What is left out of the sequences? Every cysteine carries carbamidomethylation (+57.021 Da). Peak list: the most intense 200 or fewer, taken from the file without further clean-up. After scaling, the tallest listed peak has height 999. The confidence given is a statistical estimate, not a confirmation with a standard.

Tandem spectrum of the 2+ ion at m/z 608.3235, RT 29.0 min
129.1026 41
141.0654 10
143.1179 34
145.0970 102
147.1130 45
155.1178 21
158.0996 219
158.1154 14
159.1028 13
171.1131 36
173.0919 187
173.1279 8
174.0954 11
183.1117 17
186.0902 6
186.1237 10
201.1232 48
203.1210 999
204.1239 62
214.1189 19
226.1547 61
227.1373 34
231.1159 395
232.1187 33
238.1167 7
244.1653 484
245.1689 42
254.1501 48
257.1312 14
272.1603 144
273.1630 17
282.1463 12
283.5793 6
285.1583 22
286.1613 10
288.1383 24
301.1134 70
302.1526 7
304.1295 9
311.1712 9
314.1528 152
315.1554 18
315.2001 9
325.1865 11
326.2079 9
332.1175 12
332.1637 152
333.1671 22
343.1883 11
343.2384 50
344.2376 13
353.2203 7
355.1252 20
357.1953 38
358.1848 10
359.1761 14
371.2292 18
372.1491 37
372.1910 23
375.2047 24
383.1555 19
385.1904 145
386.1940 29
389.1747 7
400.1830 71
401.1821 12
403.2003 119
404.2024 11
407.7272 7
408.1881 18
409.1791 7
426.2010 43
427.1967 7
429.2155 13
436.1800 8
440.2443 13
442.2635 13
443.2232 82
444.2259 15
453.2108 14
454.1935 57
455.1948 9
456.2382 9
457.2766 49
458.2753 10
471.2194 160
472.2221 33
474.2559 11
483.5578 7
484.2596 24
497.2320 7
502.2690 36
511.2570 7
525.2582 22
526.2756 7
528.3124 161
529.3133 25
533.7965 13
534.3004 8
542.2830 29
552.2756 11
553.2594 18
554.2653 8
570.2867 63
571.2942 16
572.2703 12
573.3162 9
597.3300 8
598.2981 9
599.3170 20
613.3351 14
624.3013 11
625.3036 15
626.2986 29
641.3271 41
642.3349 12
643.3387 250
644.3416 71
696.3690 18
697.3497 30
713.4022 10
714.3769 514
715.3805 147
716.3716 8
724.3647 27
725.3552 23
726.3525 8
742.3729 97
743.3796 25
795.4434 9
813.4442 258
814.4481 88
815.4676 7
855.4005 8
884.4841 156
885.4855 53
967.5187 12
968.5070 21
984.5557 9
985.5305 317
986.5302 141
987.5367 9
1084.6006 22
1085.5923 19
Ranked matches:
1. MVTAVAN[+0.9840]ANVPK (near certain)
Modified residues: deamidation on N7 | Calculated mass: 1214.6329 Da | Bond coverage: 10 of 11 | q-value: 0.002 | Protein match: Propionyl CoA carboxylase beta subunit (lpg1827, Q5ZUH1) | Neutral mass: 1214.632 Da | Residues whose order the peaks leave open: N9-V10
Peaks accounted for: 203.1210 a2, 714.3769 y7, 244.1653 y2, 231.1159 b2, 985.5305 y10, 813.4442 y8, 643.3387 y6, 173.0919 int. TA, 528.3124 y5, 884.4841 y9, 314.1528 b3-H2O, 332.1637 b3, 715.3805 y7+i, 385.1904 b4-H2O, 272.1603 int. VTA, 986.5302 y10+i, 403.2003 b4, 145.0970 int. TA-CO, 814.4481 y8+i, 400.1830 int. N[+0.9840]ANV, 644.3416 y6+i, 301.1134 int. N[+0.9840]AN, 204.1239 a2+i, 226.1547 y2-H2O, 885.4855 y9+i, 457.2766 y4, 254.1501 int. VTA-H2O, 201.1232 int. VT, 147.1130 y1, 245.1689 y2+i, 129.1026 y1-H2O, 372.1491 int. AN[+0.9840]AN, 171.1131 int. AV, 502.2690 b5, 143.1179 int. AV-CO, 227.1373 y2-NH3, 232.1187 b2+i, 697.3497 y7-NH3, 386.1940 b4-H2O+i, 529.3133 y5+i, 484.2596 b5-H2O, 375.2047 a4, 1084.6006 y11, 333.1671 b3+i, 968.5070 y10-NH3, 599.3170 precursor-H2O²⁺, 214.1189 int. NV, 315.1554 b3-H2O+i, 371.2292 int. VTAV, 183.1117 int. VT-H2O, 273.1630 int. VTA+i, 533.7965 y11-H2O²⁺, 967.5187 y10-H2O, 174.0954 int. TA+i, 404.2024 b4+i, 186.1237 int. NV-CO, 311.1712 int. NVP, 987.5367 y10+2i, 326.2079 y3-NH3, 855.4005 b9-H2O, 534.3004 y11-H2O²⁺+i, 173.1279 int. VT-CO

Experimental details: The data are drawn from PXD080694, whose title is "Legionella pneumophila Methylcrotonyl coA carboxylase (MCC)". Species in the dataset: Legionella pneumophila subsp. pneumophila and Legionella pneumophila subsp. pneumophila str. Philadelphia 1. Sample details: strain: Philadelphia 1 (ATCC 33152); extract: StrepXT affinity purification, SDS-PAGE gel band. Proteins were proteolysed with trypsin. The peptides were measured on Orbitrap Exploris 240.